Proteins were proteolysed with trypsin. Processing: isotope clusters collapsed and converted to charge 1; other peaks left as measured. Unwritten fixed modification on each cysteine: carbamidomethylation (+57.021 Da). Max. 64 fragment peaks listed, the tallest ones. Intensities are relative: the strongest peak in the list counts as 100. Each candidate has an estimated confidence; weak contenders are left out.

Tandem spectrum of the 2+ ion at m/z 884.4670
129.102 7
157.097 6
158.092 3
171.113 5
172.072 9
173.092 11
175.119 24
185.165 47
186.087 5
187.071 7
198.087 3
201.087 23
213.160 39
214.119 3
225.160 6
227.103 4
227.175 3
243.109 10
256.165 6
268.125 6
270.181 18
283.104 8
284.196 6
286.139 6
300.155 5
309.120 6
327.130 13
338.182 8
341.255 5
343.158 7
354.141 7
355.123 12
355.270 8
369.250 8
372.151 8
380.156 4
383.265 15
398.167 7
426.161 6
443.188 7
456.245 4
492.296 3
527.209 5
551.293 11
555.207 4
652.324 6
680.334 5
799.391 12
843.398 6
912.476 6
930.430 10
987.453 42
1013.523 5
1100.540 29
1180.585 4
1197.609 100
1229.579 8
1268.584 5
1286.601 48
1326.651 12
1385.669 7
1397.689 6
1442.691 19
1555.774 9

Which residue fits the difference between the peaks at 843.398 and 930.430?
The gap amounts to 87.032; the matching residue is serine (S) at residue mass 87.032.

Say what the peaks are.
| m/z | ion |
|---|---|
| 175.12 | y1 +R |
| 338.18 | y2 +Y |
| 551.29 | y4 +NV |
| 680.33 | y5 +E |
| 843.40 | y6 +Y |
| 930.43 | y7 +S |
| 987.45 | y8 +G |
| 1100.54 | y9 +L |
| 1229.58 | y10 +E |
| 1286.60 | y11 +G |
| 1385.67 | y12 +V |
| 1442.69 | y13 +G |
| 1555.77 | y14 +L |
| 213.16 | b2 +VI |
| 383.27 | b4 +LG |
| 158.09 | y1-NH3 |
| 1268.58 | y11-H2O |
| 185.17 | a2 |
| 355.27 | a4 |
| 129.10 | int GV-CO |
| 157.10 | int GV |
| 171.11 | int LG |
| 187.07 | int GE |
| 214.12 | int NV |
| 227.18 | int IL |
| 270.18 | int LGV |
| 284.20 | int ILG |
| 286.14 | int VGE |
| 300.16 | int GEL |
| 343.16 | int ENV |

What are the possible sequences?
VILGVGELGSYENVYR
Match confidence: 99%

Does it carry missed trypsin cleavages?
None were missed.

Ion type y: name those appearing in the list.
y1, y2, y4, y5, y6, y7, y8, y9, y10, y11, y12, y13 and y14.

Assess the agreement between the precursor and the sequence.
Calculated m/z 884.4674 implies an error of -0.5 ppm.